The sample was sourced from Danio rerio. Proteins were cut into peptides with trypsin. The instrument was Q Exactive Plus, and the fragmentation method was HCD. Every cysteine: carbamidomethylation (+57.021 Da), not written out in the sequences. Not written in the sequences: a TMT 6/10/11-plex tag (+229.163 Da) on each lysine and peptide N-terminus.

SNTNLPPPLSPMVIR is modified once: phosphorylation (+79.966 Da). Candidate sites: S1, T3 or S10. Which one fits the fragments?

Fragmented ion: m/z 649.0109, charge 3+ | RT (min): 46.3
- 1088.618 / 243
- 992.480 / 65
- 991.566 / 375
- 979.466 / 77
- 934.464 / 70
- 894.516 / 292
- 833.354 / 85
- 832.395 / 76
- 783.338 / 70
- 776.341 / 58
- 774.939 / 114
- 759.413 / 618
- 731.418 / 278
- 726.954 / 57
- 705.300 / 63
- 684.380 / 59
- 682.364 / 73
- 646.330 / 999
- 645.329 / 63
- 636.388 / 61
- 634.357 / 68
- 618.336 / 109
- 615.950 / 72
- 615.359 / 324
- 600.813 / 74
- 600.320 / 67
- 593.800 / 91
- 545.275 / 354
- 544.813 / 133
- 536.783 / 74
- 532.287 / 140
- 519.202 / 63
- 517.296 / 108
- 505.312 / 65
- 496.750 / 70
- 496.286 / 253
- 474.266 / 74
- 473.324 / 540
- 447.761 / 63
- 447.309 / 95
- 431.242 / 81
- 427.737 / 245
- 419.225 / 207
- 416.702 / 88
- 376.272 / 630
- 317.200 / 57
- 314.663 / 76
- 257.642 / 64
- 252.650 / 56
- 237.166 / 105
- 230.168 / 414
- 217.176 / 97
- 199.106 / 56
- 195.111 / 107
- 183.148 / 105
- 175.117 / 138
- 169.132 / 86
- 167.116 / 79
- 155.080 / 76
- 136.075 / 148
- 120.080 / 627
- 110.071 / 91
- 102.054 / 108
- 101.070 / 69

S10 bears the modification, and the peptide is SNTNLPPPLS[Phospho]PMVIR. Take y9 2+ at 545.275, b4 at 646.330 and b5 at 759.413: this evidence fits S10 and not T3. The evidence from y9 2+ at 545.275, b4 at 646.330 and b5 at 759.413 fits S10 and not S1.

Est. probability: 99%
Labelled peaks: {"646.330": "b4", "759.413": "b5", "230.168": "tag ion", "991.566": "y9-H3PO4", "545.275": "y9 2+", "615.359": "y5", "894.516": "y8-H3PO4", "731.418": "a5", "496.286": "y9-H3PO4 2+", "1088.618": "y10-H3PO4", "532.287": "b3", "175.117": "y1", "544.813": "y10-H3PO4 2+", "618.336": "a4", "195.111": "PP internal", "593.800": "y10 2+", "431.242": "b2", "167.116": "PP-CO internal", "496.750": "y8 2+", "447.761": "y8-H3PO4 2+", "705.300": "PLS[Phospho]PMV internal", "684.380": "y6-H3PO4", "317.200": "b1"}